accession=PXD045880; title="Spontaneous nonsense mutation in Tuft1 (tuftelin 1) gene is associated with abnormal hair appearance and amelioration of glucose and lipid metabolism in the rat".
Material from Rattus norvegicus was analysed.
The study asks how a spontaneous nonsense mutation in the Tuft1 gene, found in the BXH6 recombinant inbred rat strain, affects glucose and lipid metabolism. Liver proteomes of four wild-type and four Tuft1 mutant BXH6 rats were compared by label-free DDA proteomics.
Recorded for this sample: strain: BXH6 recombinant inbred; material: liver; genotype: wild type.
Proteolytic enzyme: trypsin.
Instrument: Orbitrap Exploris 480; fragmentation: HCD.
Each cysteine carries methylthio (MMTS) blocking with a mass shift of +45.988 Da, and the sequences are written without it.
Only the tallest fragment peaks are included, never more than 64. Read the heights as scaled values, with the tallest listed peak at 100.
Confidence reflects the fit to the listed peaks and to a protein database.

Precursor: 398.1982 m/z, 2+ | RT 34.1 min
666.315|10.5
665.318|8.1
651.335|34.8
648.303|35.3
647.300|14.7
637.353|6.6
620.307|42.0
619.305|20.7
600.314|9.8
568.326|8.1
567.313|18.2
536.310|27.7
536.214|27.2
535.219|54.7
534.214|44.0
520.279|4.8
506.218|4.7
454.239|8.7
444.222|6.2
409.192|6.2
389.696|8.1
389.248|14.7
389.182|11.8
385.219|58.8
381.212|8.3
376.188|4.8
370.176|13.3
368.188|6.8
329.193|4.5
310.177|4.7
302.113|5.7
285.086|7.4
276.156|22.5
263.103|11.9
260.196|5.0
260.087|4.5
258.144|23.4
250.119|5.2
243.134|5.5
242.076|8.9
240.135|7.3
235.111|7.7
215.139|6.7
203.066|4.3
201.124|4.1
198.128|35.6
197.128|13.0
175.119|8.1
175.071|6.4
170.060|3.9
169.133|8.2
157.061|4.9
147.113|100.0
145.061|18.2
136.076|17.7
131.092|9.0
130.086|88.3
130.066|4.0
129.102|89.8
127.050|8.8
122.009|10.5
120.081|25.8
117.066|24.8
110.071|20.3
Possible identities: {"GSDFLEK": "moderate"}
Peak assignments:
y1	147.113
y2	276.156
y4	536.310
y5	651.335
b2	145.061
b3	260.087
y1-H2O	129.102
y1-NH3	130.086
y2-H2O	258.144
b2-H2O	127.050
b3-H2O	242.076
a2	117.066
internal DFL	376.188
imm(F)	120.081
y1-NH3 isotope	131.092